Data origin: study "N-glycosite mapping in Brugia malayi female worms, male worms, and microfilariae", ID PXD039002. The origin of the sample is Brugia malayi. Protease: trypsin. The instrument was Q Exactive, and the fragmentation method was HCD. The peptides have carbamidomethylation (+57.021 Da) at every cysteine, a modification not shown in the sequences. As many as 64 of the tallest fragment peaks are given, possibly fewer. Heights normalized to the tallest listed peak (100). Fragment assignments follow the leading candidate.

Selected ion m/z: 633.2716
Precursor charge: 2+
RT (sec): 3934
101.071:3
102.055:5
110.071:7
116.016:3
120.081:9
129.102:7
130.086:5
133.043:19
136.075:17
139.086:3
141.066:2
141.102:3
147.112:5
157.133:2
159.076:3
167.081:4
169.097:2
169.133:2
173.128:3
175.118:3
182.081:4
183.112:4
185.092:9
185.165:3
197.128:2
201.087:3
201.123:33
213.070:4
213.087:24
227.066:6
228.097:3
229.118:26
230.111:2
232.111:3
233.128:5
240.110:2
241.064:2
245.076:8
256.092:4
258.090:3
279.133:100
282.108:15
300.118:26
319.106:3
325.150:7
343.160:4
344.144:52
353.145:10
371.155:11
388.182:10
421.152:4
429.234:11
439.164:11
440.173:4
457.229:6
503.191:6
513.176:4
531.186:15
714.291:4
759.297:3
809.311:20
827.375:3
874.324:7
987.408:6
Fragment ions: 102.055 [Imm-E], 133.043 [Imm-C(cam)], 136.075 [Imm-Y], 141.066 [int SA-H2O], 159.076 [int SA], 182.081 [y1], 185.092 [int PD-CO], 201.123 [a2], 213.087 [int PD], 227.066 [int ED-H2O], 229.118 [b2], 245.076 [int ED], 258.090 [int CP], 279.133 [y2], 282.108 [int PDS-H2O], 300.118 [int PDS], 319.106 [int SAC], 344.144 [b3], 371.155 [int PDSA], 421.152 [y3-H2O], 429.234 [a4], 439.164 [y3], 457.229 [b4], 531.186 [int PDSAC], 809.311 [y7], 827.375 [b8], 987.408 [b9]
Possible sequences:
#1 VEDIPDSACPY, 99%
PTMs: only the fixed ones; Theoretical neutral mass: 1264.5282 Da; Precursor mass error: +0.4 ppm; Bond coverage: 6 of 10; Protein match: Bm9285 (Bm9285, A0A1U7F3C2); Position in protein: 269-279; Organism: Brugia malayi; Order not fixed by the main ion series: V1-E2, P5-A8